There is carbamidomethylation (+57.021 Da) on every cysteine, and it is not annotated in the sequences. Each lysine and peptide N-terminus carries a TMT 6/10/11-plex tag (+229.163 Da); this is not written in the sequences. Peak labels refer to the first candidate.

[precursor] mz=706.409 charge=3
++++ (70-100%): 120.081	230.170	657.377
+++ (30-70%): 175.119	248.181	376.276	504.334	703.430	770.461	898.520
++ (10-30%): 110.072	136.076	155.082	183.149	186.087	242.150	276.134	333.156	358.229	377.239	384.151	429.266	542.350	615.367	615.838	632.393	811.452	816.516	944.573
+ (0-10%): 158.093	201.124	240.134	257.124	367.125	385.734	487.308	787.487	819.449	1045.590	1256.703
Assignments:
| m/z | ion |
|---|---|
| 376.276 | y1 +K |
| 504.334 | y2 +Q |
| 632.393 | y3 +Q |
| 703.430 | y4 +A |
| 816.516 | y5 +I |
| 944.573 | y7 +GA |
| 358.229 | b1 +Q |
| 429.266 | b2 +A |
| 542.350 | b3 +L |
| 657.377 | b4 +D |
| 770.461 | b5 +L |
| 898.520 | b6 +Q |
| 1045.590 | b7 +F |
| 487.308 | y2-NH3 |
| 615.367 | y3-NH3 |
| 158.093 | internal QG-CO |
| 186.087 | internal QG |
| 242.150 | internal LQ |
| 257.124 | internal QQ |
| 276.134 | internal QF |
| 333.156 | internal FQG |
| 120.081 | immonium F |
| 230.170 | whole tag |
Best candidate: QALDLQFQGAIAQQK 0.99
Elemental formula: C89[13C]8H159N23[15N]2O27; Theoretical neutral mass: 2116.2046 Da; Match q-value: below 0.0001; Observed mass: 2116.205 Da; Stretches of unproven order: G9-A10

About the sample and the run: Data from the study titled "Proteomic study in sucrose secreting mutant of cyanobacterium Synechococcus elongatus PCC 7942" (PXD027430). Taxonomy: Synechococcus elongatus PCC 7942 = FACHB-805. Sample details: strain: PCC 7942. Enzyme used for proteolysis: trypsin. Spectra were acquired on Q Exactive HF.